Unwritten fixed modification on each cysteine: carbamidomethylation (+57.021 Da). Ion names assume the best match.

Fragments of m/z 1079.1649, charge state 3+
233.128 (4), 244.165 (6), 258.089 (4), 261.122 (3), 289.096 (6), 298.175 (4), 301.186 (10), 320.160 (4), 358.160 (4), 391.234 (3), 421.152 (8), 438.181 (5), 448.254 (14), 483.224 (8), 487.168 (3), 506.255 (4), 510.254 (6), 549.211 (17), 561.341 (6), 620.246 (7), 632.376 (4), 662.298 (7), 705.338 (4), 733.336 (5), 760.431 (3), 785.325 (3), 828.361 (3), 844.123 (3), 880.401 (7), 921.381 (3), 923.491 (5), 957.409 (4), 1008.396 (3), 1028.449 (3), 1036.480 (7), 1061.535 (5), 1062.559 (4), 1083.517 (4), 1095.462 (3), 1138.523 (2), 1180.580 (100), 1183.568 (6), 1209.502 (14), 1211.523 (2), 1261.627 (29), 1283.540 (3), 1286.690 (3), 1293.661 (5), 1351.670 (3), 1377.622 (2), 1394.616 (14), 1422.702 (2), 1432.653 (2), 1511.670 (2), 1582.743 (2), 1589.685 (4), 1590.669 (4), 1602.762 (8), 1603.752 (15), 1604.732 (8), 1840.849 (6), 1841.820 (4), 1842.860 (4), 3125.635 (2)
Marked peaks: y_2 +PK 244.165 | y_3 +G 301.186 | y_4 +F 448.254 | y_5 +L 561.341 | y_6 +A 632.376 | y_7 +Q 760.431 | y_8 +Y 923.491 | y_9 +C 1083.517 | y_10 +P 1180.580 | y_11 +I 1293.661 | b_8 828.361 | b_9 +E 957.409 | b_11 +HD 1209.502 | b_13 +GK 1394.616 | b_18^2 1028.449 | b_3-18 298.175 | internal PY-28 233.128 | internal PC 258.089 | internal PY 261.122 | internal CQ 289.096 | internal PYC 421.152 | internal PYCQ 549.211 | internal PCYQA 620.246 | internal PYCQI 662.298 | internal PCYQAL 733.336
Proposed peptide: TLTAGSHCEHDGKPYCQIPCYQALFGPK
How sure: confident, 99%
Molecular formula: C141H211N39O43S3; Mass error: +1.3 ppm; Intensity explained: 58%; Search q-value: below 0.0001; Observed mass: 3234.473 Da

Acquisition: The sample derives from Schistosoma mansoni. Proteolysis was carried out with trypsin.